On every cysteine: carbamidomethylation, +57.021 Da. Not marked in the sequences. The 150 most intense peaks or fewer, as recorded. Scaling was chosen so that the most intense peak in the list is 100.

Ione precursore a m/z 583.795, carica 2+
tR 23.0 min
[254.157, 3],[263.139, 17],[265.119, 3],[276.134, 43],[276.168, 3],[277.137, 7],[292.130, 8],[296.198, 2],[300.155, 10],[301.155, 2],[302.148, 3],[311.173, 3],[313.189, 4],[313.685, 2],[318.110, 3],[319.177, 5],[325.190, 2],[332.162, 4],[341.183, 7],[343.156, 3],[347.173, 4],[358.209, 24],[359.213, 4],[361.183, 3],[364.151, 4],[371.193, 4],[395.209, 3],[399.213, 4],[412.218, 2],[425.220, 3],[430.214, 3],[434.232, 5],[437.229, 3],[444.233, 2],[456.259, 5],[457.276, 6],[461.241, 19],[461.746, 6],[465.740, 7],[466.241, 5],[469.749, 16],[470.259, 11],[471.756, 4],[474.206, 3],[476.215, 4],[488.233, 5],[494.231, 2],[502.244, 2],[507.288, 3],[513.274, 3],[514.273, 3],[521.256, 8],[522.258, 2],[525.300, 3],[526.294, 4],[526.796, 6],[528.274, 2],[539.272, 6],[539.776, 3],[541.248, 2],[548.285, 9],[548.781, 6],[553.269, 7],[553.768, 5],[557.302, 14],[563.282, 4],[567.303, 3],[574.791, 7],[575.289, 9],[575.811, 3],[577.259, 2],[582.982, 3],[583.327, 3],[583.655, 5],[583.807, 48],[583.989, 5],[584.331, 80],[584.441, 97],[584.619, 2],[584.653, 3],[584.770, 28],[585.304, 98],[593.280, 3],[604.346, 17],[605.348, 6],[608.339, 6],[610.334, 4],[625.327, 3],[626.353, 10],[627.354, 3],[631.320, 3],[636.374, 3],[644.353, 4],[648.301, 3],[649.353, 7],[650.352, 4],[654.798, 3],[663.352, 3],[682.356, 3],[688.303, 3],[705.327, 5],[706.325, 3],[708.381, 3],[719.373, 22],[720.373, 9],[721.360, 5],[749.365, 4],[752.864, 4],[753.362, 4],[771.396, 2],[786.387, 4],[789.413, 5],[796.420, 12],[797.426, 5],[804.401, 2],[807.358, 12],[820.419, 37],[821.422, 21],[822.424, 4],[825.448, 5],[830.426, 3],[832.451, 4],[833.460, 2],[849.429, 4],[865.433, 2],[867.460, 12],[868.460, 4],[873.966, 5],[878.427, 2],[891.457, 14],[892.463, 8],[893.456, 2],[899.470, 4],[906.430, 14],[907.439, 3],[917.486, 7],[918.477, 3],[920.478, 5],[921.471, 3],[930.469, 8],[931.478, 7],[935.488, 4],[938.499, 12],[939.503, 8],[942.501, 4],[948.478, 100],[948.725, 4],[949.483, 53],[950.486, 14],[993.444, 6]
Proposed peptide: AFGATDFVNPK
Confidence: confident, 99%
PTMs: none | Chemical formula: C54H79N13O16 | Matched intensity: 35% | Precursor neutral mass: 1165.575 Da | Order not fixed by the main ion series: A1-F2, N9-K11
Assignments: 276.134: b3, 277.137: b3 13C, 311.173: VNP internal, 319.177: a4, 341.183: y3-NH3, 347.173: b4, 358.209: y3, 359.213: y3 13C, 364.151: TDF internal, 430.214: b5-H2O, 437.229: y8-H2O²⁺, 457.276: y4, 465.740: y9-H2O²⁺, 466.241: y9-H2O²⁺ 13C, 476.215: DFVN internal, 539.272: y10-H2O²⁺, 539.776: y10-H2O²⁺ 13C, 574.791: precursor-H2O²⁺, 575.289: precursor-H2O²⁺ 13C, 604.346: y5, 605.348: y5 13C, 719.373: y6, 720.373: y6 13C, 820.419: y7, 821.422: y7 13C, 822.424: y7 13C2, 891.457: y8, 892.463: y8 13C, 930.469: y9-H2O, 931.478: y9-H2O 13C, 948.478: y9, 949.483: y9 13C, 950.486: y9 13C2

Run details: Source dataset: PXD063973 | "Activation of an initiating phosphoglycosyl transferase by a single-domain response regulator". Species sampled: Myxococcus xanthus DK 1622. Digestion was done with trypsin. Setup: Orbitrap Exploris 480, HCD.